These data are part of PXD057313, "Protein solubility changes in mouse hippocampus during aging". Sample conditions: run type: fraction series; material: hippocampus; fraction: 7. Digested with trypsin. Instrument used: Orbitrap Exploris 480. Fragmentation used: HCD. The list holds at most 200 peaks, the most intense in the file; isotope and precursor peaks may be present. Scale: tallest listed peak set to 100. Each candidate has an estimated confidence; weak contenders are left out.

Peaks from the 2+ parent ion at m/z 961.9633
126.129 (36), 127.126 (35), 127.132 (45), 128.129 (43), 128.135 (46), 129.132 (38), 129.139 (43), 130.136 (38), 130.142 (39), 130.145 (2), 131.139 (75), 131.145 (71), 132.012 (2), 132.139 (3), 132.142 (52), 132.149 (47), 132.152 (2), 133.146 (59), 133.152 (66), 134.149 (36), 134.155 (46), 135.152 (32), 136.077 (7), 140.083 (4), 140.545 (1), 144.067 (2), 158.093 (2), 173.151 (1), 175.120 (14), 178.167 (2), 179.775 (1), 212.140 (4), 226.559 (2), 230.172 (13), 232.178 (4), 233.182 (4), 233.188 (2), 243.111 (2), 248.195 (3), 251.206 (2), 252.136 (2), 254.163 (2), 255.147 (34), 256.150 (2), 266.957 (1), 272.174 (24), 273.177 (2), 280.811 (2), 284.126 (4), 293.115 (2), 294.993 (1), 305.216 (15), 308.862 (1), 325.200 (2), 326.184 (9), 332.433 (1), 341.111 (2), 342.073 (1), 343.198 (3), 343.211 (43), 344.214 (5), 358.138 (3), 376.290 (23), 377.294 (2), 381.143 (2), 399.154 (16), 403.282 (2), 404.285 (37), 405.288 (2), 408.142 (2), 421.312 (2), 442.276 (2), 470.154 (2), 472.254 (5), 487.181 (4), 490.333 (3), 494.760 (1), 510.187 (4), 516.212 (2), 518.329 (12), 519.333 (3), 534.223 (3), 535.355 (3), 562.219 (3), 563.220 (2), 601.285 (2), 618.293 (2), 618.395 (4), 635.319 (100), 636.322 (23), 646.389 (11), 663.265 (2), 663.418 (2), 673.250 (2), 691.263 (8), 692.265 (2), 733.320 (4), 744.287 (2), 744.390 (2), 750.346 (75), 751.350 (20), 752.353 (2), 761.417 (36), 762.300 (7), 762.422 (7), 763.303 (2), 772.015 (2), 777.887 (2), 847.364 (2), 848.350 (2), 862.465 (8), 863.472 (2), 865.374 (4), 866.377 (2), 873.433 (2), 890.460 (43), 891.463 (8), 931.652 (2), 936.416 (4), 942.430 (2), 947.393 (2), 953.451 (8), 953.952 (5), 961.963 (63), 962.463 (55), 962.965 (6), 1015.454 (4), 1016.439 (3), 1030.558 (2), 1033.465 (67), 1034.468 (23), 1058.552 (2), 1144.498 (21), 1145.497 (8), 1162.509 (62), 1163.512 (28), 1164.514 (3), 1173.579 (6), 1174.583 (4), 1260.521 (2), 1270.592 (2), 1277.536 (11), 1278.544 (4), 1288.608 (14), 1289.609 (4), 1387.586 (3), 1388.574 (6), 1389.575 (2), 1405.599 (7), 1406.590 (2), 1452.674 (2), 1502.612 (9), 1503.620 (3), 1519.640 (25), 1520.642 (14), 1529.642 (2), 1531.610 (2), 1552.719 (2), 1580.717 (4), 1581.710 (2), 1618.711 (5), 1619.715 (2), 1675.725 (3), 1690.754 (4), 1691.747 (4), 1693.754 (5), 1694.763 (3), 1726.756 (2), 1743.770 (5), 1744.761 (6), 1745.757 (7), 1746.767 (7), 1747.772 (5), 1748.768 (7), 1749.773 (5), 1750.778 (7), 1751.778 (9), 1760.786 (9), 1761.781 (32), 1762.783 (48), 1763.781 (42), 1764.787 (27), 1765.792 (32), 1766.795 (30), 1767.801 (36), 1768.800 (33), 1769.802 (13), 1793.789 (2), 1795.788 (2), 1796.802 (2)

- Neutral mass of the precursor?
  First m/z − 1.00728, then × 2: 1921.912 Da.

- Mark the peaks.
  y1 = 175.12 | y2 = 272.17 | y3 = 343.21 | y4 = 472.25 | y5 = 635.32 | y6 = 750.35 | y7 = 865.37 | y8 = 936.42 | y9 = 1033.47 | y10 = 1162.51 | y11 = 1277.54 | y12 = 1405.60 | y13 = 1519.64 | b1 = 404.29 | b2 = 518.33 | b3 = 646.39 | b4 = 761.42 | b5 = 890.46 | b7 = 1058.55 | b8 = 1173.58 | b9 = 1288.61 | b11 = 1580.72 | y1-NH3 = 158.09 | y2-H2O = 254.16 | y2-NH3 = 255.15 | y3-H2O = 325.20 | y3-NH3 = 326.18 | y5-NH3 = 618.29 | y6-NH3 = 733.32 | y7-H2O = 847.36 | y7-NH3 = 848.35 | y9-H2O = 1015.45 | y9-NH3 = 1016.44 | y10-H2O = 1144.50 | y12-H2O = 1387.59 | y12-NH3 = 1388.57 | y13-NH3 = 1502.61 | b4-NH3 = 744.39 | b5-NH3 = 873.43 | b9-H2O = 1270.59 | a1 = 376.29 | a2 = 490.33 | a3 = 618.40 | a5 = 862.47 | a7 = 1030.56 | a11 = 1552.72 | prec-NH3^2+ = 953.45 | prec^2+ = 961.96 | internal-NQ = 243.11 | internal-PAD = 284.13 | internal-YE = 293.12 | internal-NQD = 358.14 | internal-PADD = 399.15 | internal-DYE = 408.14 | internal-NQDE = 487.18 | internal-PADDY = 562.22 | internal-PADDYE = 691.26 | Imm-Y = 136.08 | intact tag = 305.22 | reporter = 126.13 | reporter = 127.13 | reporter = 127.13 | reporter = 128.13 | reporter = 128.14 | reporter = 129.13 | reporter = 129.14 | reporter = 130.14 | reporter = 130.14 | reporter = 130.15 | reporter = 131.14 | reporter = 131.15 | reporter = 132.14 | reporter = 132.14 | reporter = 132.15 | reporter = 132.15 | reporter = 133.15 | reporter = 133.15 | reporter = 134.15 | reporter = 134.16 | reporter = 135.15 | y2-NH3 M+1 = 256.15 | y2 M+1 = 273.18 | y3 M+1 = 344.21 | a1 M+1 = 377.29 | b1 M+1 = 405.29 | b2 M+1 = 519.33 | internal-PADDY M+1 = 563.22 | y5 M+1 = 636.32 | internal-PADDYE M+1 = 692.27 | y6 M+1 = 751.35 | y6 M+2 = 752.35 | b4 M+1 = 762.42 | a5 M+1 = 863.47 | y7 M+1 = 866.38 | b5 M+1 = 891.46 | prec-NH3^2+ M+1 = 953.95 | prec^2+ M+1 = 962.46 | prec^2+ M+2 = 962.97 | y9 M+1 = 1034.47 | y10-H2O M+1 = 1145.50 | y10 M+1 = 1163.51 | y10 M+2 = 1164.51 | b8 M+1 = 1174.58 | y11 M+1 = 1278.54 | b9 M+1 = 1289.61 | y12-NH3 M+1 = 1389.58 | y12 M+1 = 1406.59 | y13-NH3 M+1 = 1503.62 | y13 M+1 = 1520.64 | b11 M+1 = 1581.71

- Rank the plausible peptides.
  [TMTpro]-VNQDEPADDYEAPR
Certainty: 0.99
Competing matches: none

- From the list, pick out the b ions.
  b1, b2, b3, b4, b5, b7, b8, b9 and b11.

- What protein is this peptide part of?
  Rho guanine nucleotide exchange factor 4 (Arhgef4, Q7TNR9), residues 45 to 58.

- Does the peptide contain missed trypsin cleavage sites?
  None present.